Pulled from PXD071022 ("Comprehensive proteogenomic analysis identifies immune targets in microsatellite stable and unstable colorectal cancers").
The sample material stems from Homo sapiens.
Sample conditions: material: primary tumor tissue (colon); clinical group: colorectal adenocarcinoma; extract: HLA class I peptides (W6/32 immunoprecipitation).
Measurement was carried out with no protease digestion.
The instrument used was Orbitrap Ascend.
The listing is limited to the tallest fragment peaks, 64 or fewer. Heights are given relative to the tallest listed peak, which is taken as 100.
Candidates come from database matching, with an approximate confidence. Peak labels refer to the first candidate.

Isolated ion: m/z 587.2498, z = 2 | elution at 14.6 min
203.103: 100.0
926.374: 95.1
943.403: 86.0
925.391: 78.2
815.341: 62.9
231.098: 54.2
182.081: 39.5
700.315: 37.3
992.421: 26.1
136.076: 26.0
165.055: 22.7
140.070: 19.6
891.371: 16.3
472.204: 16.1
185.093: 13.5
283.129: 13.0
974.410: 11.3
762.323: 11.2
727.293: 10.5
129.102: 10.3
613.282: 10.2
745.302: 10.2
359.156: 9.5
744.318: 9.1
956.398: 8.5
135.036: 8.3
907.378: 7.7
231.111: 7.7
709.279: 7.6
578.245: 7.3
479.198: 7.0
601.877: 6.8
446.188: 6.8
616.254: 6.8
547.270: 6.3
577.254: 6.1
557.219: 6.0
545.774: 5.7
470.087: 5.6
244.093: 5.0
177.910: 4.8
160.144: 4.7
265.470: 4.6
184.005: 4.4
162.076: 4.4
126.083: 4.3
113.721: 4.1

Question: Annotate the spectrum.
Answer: [(136.076, "Imm-Y"), (182.081, "y1"), (203.103, "a2"), (231.098, "b2"), (244.093, "int QD"), (283.129, "y2"), (359.156, "b3"), (446.188, "b8++"), (472.204, "y8++"), (578.245, "precursor-H2O++"), (613.282, "y5"), (700.315, "y6"), (815.341, "y7"), (891.371, "b8"), (925.391, "y8-H2O"), (926.374, "y8-NH3"), (943.403, "y8"), (974.410, "b9-H2O"), (992.421, "b9")]

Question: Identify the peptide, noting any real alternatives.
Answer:
  TEQDSKDSTY: 0.99

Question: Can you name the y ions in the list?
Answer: y1, y2, y5, y6, y7 and y8.